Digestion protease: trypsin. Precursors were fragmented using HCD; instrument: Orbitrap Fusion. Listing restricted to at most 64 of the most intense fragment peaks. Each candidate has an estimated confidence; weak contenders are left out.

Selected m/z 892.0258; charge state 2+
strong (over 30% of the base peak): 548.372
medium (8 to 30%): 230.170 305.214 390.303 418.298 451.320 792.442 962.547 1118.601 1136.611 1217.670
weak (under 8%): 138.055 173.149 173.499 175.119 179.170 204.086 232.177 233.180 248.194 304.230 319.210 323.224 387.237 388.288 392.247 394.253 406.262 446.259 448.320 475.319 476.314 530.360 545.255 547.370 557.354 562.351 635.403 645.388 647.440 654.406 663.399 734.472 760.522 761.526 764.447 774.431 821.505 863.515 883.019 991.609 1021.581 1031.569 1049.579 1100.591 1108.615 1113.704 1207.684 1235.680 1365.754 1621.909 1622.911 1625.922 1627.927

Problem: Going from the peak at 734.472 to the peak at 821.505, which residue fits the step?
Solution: A residue mass of 87.032, that of serine (S), matches the observed gap of 87.033.

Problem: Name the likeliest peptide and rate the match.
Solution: {"(tmtpro)-LGSTEVASSVPK(tmtpro)": "confident"}

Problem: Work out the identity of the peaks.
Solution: 305.214 (tag ion), 390.303 (a1), 418.298 (b1), 451.320 (y1), 475.319 (b2), 530.360 (y2-H2O), 548.372 (y2), 562.351 (b3), 635.403 (a4), 645.388 (b4-H2O), 647.440 (y3), 663.399 (b4), 734.472 (y4), 764.447 (a5), 774.431 (b5-H2O), 792.442 (b5), 821.505 (y5), 883.019 (prec-H2O++), 962.547 (b7), 991.609 (y7), 1021.581 (a8), 1031.569 (b8-H2O), 1049.579 (b8), 1108.615 (a9), 1118.601 (b9-H2O), 1136.611 (b9), 1207.684 (a10), 1217.670 (b10-H2O), 1235.680 (b10), 1365.754 (y11)